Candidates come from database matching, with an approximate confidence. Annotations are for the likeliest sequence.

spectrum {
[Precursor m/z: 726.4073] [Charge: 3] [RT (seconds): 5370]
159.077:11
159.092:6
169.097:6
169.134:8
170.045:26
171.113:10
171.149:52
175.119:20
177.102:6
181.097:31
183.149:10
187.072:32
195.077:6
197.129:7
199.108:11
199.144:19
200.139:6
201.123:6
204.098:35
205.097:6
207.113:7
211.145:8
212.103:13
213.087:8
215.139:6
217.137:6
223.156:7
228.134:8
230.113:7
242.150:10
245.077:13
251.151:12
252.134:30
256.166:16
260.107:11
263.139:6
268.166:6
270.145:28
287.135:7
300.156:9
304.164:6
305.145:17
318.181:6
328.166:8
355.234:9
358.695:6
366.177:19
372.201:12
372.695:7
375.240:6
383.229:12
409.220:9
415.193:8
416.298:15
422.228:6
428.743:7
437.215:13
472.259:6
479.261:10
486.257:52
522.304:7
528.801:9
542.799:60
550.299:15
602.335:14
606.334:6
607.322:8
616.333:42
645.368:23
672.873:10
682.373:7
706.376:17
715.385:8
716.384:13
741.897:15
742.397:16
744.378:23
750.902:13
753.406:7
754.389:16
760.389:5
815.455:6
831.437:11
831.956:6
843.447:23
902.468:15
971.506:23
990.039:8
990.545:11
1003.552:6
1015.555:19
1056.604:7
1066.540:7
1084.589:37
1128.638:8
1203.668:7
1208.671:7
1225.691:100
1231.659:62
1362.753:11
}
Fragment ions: 1225.691 y11 | 171.149 a2 | 645.368 y5 | 175.119 y1 | 199.144 b2 | 1015.555 y9 | 256.166 b3 | 416.298 y3 | 902.468 y8 | 437.215 internal GELH | 1362.753 y12 | 831.437 y7 | 990.545 y18^2 M+1 | 672.873 y12-H2O^2 | 300.156 internal IGE | 990.039 y18^2 | 1128.638 y10 | 1208.671 y11-NH3 | 318.181 internal GFI | 200.139 y3-NH3^2 | 304.164 internal VGF | 760.389 y6
Plausible peptides:
1. VVGFIGELHPILAADNDLKR (99%)
Mods: none | Formula: C99H161N27O28 | Error: -0.2 ppm | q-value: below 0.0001 | Order taken from the database: F4-L8, N16-D17, L18-K19

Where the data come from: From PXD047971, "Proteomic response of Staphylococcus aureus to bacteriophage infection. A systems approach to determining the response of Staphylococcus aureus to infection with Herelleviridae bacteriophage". The sample derives from Staphylococcus aureus. Experimental condition: strain: SA191REV (sequence type 239); material: cells; medium: LB. For digestion, trypsin was used. Data acquired on Q Exactive HF.